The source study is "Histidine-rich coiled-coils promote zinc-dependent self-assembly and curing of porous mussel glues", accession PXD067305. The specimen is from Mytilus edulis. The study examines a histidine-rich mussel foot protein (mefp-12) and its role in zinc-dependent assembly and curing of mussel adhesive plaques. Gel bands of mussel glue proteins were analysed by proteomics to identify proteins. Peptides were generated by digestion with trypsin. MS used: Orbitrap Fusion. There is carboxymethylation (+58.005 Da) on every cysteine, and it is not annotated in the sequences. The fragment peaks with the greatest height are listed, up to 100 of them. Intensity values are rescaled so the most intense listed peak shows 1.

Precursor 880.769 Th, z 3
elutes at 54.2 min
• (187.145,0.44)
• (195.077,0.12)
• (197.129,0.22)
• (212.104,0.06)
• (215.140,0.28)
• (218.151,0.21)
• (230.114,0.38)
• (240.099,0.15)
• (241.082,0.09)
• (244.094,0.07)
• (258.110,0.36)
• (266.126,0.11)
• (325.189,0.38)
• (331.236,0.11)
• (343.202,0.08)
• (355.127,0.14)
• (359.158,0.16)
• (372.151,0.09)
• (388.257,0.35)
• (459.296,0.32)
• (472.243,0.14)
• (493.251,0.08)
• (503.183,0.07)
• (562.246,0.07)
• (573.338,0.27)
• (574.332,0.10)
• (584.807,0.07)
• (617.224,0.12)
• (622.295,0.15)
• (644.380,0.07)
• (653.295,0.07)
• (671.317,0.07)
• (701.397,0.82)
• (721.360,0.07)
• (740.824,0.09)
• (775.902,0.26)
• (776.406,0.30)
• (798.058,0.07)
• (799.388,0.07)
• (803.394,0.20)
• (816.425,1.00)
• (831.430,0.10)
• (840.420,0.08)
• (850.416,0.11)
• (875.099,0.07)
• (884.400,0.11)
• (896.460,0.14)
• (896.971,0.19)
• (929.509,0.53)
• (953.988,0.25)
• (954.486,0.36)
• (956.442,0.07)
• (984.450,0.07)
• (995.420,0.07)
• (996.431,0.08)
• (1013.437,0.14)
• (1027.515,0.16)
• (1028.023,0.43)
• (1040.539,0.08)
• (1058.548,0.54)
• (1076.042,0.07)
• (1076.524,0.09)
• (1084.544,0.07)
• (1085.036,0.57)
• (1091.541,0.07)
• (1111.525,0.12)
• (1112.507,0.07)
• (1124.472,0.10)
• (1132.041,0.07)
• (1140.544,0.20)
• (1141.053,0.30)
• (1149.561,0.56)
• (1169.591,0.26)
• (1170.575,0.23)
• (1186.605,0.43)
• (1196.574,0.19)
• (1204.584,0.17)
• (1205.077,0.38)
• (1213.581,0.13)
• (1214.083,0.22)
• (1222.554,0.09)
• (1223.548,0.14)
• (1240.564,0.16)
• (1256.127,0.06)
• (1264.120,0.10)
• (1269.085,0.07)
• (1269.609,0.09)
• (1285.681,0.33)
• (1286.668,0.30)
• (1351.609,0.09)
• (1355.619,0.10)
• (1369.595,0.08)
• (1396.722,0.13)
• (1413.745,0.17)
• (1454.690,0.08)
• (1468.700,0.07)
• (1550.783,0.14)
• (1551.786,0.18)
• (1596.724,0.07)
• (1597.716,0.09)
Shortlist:
  LTQENFDLQ(deam)HQVQELDGANAGLAK [70%]
  LTQEN(deam)FDLQHQVQELDGANAGLAK [20%]
  LTQENFDLQHQ(deam)VQELDGANAGLAK [10%]
Too few site-determining ions to place the modification firmly.
Precursor neutral mass: 2639.285 Da
Fragment assignments for the leading candidate:
y2+ 218.151
y3+ 331.236
y4+ 388.257
y5+ 459.296
y6+ 573.338
y7+ 644.380
y8+ 701.397
y9+ 816.425
y10+ 929.509
y11+ 1058.548
y12+ 1186.605
y13+ 1285.681
y14+ 1413.745
y15+ 1550.783
y15++ 775.902
y16++ 840.420
y17++ 896.971
y18++ 954.486
y19++ 1028.023
y20++ 1085.036
y21++ 1149.561
y22++ 1213.581
y23++ 1264.120
b2+ 215.140
b3+ 343.202
b4+ 472.243
b11+ 1355.619
b12+ 1454.690
y9-NH3+ 799.388
y11-H2O+ 1040.539
y12-NH3+ 1169.591
y12-H2O++ 584.807
y14-NH3+ 1396.722
y16-H2O++ 831.430
y20-H2O++ 1076.042
y20-NH3++ 1076.524
y21-H2O++ 1140.544
y21-NH3++ 1141.053
y22-H2O++ 1204.584
y22-NH3++ 1205.077
b2-H2O+ 197.129
b3-H2O+ 325.189
a2+ 187.145
parent-NH3+++ 875.099
int. TQ-H2O 212.104
int. TQ 230.114
int. QE-H2O 240.099
int. EN 244.094
int. QE 258.110
int. HQ 266.126
int. TQE 359.158
int. QEN 372.151
int. HQVQ 493.251
y15++ 13C 776.406
y22++ 13C 1214.083
y15+ 13C 1551.786